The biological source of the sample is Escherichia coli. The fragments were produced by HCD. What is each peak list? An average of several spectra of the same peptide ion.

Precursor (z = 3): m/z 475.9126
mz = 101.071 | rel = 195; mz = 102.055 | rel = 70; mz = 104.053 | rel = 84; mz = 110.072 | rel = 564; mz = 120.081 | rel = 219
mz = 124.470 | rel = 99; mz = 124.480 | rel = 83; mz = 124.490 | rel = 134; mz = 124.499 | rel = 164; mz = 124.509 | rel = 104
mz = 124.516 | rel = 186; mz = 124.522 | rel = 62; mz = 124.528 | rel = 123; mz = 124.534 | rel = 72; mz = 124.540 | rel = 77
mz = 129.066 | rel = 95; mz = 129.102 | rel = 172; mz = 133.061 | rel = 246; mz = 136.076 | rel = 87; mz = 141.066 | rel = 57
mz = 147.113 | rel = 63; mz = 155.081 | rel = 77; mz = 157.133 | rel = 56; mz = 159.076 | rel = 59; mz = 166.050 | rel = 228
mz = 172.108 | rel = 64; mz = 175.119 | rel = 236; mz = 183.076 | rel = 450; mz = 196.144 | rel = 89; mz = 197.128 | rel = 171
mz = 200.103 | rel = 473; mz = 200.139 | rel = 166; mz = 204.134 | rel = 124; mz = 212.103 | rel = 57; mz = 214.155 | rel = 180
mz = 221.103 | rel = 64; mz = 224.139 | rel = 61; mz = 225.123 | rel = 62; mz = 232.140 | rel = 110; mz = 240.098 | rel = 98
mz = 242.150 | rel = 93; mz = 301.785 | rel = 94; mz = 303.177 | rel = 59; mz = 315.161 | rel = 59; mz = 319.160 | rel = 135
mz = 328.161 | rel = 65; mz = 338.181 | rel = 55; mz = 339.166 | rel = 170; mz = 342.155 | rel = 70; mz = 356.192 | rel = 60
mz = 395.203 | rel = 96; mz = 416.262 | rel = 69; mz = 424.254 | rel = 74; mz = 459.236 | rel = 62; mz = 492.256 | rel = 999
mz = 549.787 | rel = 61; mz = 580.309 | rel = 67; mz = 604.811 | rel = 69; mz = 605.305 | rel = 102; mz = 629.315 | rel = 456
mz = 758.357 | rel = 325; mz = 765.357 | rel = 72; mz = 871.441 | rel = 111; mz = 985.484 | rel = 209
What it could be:
1) AQQLNIEHPYGR	very high
Modified residues: none
Chemical formula: C62H96N20O19
Monoisotopic mass: 1424.7161 Da
Cleavages seen: 10 of 11
Source protein: Shikimate dehydrogenase (NADP(+)) (aroE, P15770)
Location: 24-35
Peak annotations:
mz = 101.071 | rel = 195 | assignment = imm Q; mz = 102.055 | rel = 70 | assignment = imm E; mz = 104.053 | rel = 84 | assignment = ?; mz = 110.072 | rel = 564 | assignment = imm H; mz = 120.081 | rel = 219 | assignment = ?
mz = 124.470 | rel = 99 | assignment = ?; mz = 124.480 | rel = 83 | assignment = ?; mz = 124.490 | rel = 134 | assignment = ?; mz = 124.499 | rel = 164 | assignment = ?; mz = 124.509 | rel = 104 | assignment = ?
mz = 124.516 | rel = 186 | assignment = ?; mz = 124.522 | rel = 62 | assignment = ?; mz = 124.528 | rel = 123 | assignment = ?; mz = 124.534 | rel = 72 | assignment = ?; mz = 124.540 | rel = 77 | assignment = ?
mz = 129.066 | rel = 95 | assignment = ?; mz = 129.102 | rel = 172 | assignment = ?; mz = 133.061 | rel = 246 | assignment = ?; mz = 136.076 | rel = 87 | assignment = imm Y; mz = 141.066 | rel = 57 | assignment = ?
mz = 147.113 | rel = 63 | assignment = ?; mz = 155.081 | rel = 77 | assignment = ?; mz = 157.133 | rel = 56 | assignment = ?; mz = 159.076 | rel = 59 | assignment = ?; mz = 166.050 | rel = 228 | assignment = ?
mz = 172.108 | rel = 64 | assignment = a2; mz = 175.119 | rel = 236 | assignment = y1; mz = 183.076 | rel = 450 | assignment = b2-NH3; mz = 196.144 | rel = 89 | assignment = ?; mz = 197.128 | rel = 171 | assignment = ?
mz = 200.103 | rel = 473 | assignment = b2; mz = 200.139 | rel = 166 | assignment = ?; mz = 204.134 | rel = 124 | assignment = ?; mz = 212.103 | rel = 57 | assignment = ?; mz = 214.155 | rel = 180 | assignment = internal QL-CO
mz = 221.103 | rel = 64 | assignment = ?; mz = 224.139 | rel = 61 | assignment = ?; mz = 225.123 | rel = 62 | assignment = ?; mz = 232.140 | rel = 110 | assignment = y2; mz = 240.098 | rel = 98 | assignment = ?
mz = 242.150 | rel = 93 | assignment = internal QL; mz = 301.785 | rel = 94 | assignment = ?; mz = 303.177 | rel = 59 | assignment = ?; mz = 315.161 | rel = 59 | assignment = y5 2+; mz = 319.160 | rel = 135 | assignment = ?
mz = 328.161 | rel = 65 | assignment = b3; mz = 338.181 | rel = 55 | assignment = ?; mz = 339.166 | rel = 170 | assignment = ?; mz = 342.155 | rel = 70 | assignment = ?; mz = 356.192 | rel = 60 | assignment = internal QLN
mz = 395.203 | rel = 96 | assignment = y3; mz = 416.262 | rel = 69 | assignment = ?; mz = 424.254 | rel = 74 | assignment = ?; mz = 459.236 | rel = 62 | assignment = ?; mz = 492.256 | rel = 999 | assignment = y4
mz = 549.787 | rel = 61 | assignment = y9 2+; mz = 580.309 | rel = 67 | assignment = ?; mz = 604.811 | rel = 69 | assignment = y10-H2O 2+; mz = 605.305 | rel = 102 | assignment = y10-NH3 2+; mz = 629.315 | rel = 456 | assignment = y5
mz = 758.357 | rel = 325 | assignment = y6; mz = 765.357 | rel = 72 | assignment = ?; mz = 871.441 | rel = 111 | assignment = y7; mz = 985.484 | rel = 209 | assignment = y8